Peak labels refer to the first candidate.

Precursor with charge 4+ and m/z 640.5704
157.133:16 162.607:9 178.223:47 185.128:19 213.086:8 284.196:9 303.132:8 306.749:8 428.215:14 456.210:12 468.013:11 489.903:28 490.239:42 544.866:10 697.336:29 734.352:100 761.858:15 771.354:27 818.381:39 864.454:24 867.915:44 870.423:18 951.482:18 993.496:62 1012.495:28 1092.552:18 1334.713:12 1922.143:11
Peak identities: 771.354 y8, 870.423 y9 +V, 1012.495 y11 +AA, 734.352 y16^2, 489.903 y16^3, 864.454 b9, 993.496 b10 +E, 456.210 PSDGV internal, 490.239 y16^3 isotope
Top candidate: SEVIHGAGIEVPSDGVAAVMGHNGAGK
Posterior probability: 60%
Also possible: anything else (confidence 40%)
Measured neutral mass: 2558.252 Da

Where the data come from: Source species: Mycolicibacterium smegmatis. Conditions of this sample: material: cells; genotype: wild type (untagged); time: stationary phase (24 h); medium: Middlebrook 7H9 with 0.2% glycerol and 0.05% Tween 80; extract: anti-FLAG immunoprecipitation eluate. The protein sample was treated with trypsin for digestion. The instrument in this experiment was Orbitrap Fusion Lumos; ions were fragmented by HCD.